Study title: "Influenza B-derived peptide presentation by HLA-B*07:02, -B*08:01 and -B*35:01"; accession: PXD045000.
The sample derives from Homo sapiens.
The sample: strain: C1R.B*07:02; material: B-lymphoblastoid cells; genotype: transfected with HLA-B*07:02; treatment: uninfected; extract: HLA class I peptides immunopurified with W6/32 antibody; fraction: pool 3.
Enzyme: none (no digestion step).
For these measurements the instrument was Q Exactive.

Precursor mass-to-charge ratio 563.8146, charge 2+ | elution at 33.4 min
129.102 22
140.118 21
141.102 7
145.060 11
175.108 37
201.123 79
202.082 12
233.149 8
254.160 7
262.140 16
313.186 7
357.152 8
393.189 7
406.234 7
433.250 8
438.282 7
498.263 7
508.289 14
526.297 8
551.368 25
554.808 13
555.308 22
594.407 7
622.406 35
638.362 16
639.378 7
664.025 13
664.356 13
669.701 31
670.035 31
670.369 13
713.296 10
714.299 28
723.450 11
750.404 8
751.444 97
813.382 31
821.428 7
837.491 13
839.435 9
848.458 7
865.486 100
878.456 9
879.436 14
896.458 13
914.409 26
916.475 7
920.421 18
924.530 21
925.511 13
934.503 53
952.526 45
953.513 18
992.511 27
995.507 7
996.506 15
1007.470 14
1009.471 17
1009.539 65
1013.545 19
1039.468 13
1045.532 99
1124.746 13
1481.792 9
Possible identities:
1) IPRALAENSGV 0.99
Chemical formula: C48H83N15O16
Calculated mass: 1125.6142 Da
Precursor mass error: +0.4 ppm
Bonds covered: 9 of 10
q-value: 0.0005
Protein's organism: Homo sapiens
Neutral mass: 1125.615 Da
Stretches of unproven order: R3-A4
What each peak is: 145.060 -> internal SG | 175.108 -> y(2) | 202.082 -> internal NS | 254.160 -> internal PR | 262.140 -> y(3) | 433.250 -> b(8)++ | 438.282 -> b(4) | 498.263 -> y(10)-H2O++ | 551.368 -> b(5) | 554.808 -> parent-H2O++ | 555.308 -> parent-NH3++ | 594.407 -> a(6) | 622.406 -> b(6) | 638.362 -> internal PRALAE | 723.450 -> a(7) | 751.444 -> b(7) | 837.491 -> a(8) | 848.458 -> b(8)-NH3 | 865.486 -> b(8) | 916.475 -> y(9) | 924.530 -> a(9) | 934.503 -> b(9)-H2O | 952.526 -> b(9) | 992.511 -> b(10)-NH3 | 995.507 -> y(10)-H2O | 996.506 -> y(10)-NH3 | 1009.539 -> b(10) | 1013.545 -> y(10)